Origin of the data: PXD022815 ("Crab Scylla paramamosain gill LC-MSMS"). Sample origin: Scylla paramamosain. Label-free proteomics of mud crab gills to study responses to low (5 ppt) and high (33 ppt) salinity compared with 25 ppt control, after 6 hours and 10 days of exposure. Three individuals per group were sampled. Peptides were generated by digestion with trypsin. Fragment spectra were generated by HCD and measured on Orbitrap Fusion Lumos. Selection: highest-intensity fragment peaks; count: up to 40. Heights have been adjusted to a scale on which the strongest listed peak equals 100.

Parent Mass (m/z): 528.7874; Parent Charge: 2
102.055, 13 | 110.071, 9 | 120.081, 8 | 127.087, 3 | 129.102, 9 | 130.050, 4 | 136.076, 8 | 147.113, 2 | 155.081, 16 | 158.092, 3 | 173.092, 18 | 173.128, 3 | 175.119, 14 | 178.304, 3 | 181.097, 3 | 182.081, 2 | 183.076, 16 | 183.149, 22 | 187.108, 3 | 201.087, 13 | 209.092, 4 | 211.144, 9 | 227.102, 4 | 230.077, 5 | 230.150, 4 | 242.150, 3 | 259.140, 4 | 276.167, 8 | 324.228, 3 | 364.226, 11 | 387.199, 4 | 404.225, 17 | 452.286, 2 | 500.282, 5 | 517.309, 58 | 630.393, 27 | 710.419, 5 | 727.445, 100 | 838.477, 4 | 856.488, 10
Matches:
* EAEPILQTR [very high, 99%]
Modified residues: none
Precursor error: -0.8 ppm
Explained intensity: 82%
Source protein: Globin domain-containing protein (O3P69_006682, A0AAW0U537)
Location: 74-82
Cleavage: one end was not made by the enzyme
Order not shown by the fragments: E1-A2
Peaks accounted for: 102.06 -> a1, 158.09 -> y1-NH3, 173.09 -> a2, 175.12 -> y1, 183.08 -> b2-H2O, 183.15 -> PI-CO internal, 201.09 -> b2, 209.09 -> EP-H2O internal, 211.14 -> PI internal, 227.10 -> EP internal, 242.15 -> LQ internal, 259.14 -> y2-NH3, 276.17 -> y2, 324.23 -> PIL internal, 364.23 -> y6++, 387.20 -> y3-NH3, 404.23 -> y3, 452.29 -> PILQ internal, 500.28 -> y4-NH3, 517.31 -> y4, 630.39 -> y5, 710.42 -> y6-NH3, 727.45 -> y6, 838.48 -> y7-H2O, 856.49 -> y7